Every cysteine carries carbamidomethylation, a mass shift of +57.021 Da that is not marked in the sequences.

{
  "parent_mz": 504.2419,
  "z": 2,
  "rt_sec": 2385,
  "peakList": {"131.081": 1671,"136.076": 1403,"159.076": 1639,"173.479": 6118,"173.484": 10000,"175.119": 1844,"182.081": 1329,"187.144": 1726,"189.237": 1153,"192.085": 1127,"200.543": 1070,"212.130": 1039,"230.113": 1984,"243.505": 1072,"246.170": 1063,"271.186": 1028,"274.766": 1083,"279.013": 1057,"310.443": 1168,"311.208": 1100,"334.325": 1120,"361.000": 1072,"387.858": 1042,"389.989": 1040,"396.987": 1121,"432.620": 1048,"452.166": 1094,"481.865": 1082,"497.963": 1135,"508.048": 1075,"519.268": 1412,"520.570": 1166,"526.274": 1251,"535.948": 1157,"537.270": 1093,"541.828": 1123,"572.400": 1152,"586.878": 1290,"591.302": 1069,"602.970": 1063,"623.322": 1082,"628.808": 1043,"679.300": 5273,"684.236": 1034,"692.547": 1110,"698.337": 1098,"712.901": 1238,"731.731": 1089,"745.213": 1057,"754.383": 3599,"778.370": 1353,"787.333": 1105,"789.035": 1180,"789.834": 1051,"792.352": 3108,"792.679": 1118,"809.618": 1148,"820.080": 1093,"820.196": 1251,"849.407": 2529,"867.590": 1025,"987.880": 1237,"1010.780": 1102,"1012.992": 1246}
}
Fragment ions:
* 175.119 = y1
* 519.268 = y4
* 679.300 = y5
* 778.370 = y6
* 849.407 = y7
* 159.076 = b2
* 230.113 = b3
* 131.081 = a2
Shortlist:
1. SAAVCNVMR | 0.99
Theoretical neutral mass: 1006.4688 Da
Precursor error: +0.4 ppm
Share of listed intensity explained: 18%
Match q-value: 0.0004
Organism: Chlamydomonas reinhardtii
Observed mass: 1006.469 Da
Order taken from the database: S1-A2, N6-M8

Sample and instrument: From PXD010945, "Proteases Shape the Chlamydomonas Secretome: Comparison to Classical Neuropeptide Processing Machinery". The sample under study is from Chlamydomonas reinhardtii. Conditions of this sample: material: soluble secretome of mating gametes; extract: SDS-PAGE gel slice, tryptic digest. The peptides come from proteins digested with trypsin. These are HCD spectra acquired on Orbitrap Fusion.